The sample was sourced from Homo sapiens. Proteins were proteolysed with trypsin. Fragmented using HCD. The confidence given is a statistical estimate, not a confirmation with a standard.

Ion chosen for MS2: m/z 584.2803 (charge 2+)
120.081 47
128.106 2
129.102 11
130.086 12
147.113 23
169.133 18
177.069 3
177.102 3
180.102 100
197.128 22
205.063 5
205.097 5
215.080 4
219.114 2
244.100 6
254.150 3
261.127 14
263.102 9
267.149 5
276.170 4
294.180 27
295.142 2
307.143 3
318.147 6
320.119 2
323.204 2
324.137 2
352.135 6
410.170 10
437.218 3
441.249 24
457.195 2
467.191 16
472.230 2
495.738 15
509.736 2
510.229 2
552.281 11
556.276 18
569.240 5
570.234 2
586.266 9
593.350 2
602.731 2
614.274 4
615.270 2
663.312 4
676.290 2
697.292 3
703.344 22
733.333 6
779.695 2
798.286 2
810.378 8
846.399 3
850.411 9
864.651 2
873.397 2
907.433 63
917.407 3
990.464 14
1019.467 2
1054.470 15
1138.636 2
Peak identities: 147.113 y(1)+ +K, 294.180 y(2)+ +F, 441.249 y(3)+ +F, 556.276 y(4)+ +D, 703.344 y(5)+ +F, 850.411 y(6)+ +F, 907.433 y(7)+ +G, 1054.470 y(8)+ +M[+15.9949], 261.127 b(2)+ +LM[+15.9949], 318.147 b(3)+ +G, 129.102 y(1)-H2O+, 130.086 y(1)-NH3+, 276.170 y(2)-H2O+, 990.464 y(8)-CH4SO+, 197.128 b(2)-CH4SO+, 254.150 b(3)-CH4SO+, 663.312 b(6)-CH4SO+, 810.378 b(7)-CH4SO+, 552.281 prec-CH4SO++, 177.069 internal M[+15.9949]G-CO, 177.102 internal GF-CO, 205.063 internal M[+15.9949]G, 205.097 internal GF, 263.102 internal FD, 267.149 internal FF-CO, 295.142 internal FF, 410.170 internal FFD, 467.191 internal GFFD, 120.081 immonium F
Best match: LM[+15.9949]GFFDFFK
Reliability: 99%
Other candidates: none
Modified residues: oxidation on M2; Formula: C59H78N10O13S; Error: -0.9 ppm; Share of listed intensity explained: 65%; Measured neutral mass: 1166.546 Da; Order not shown by the fragments: none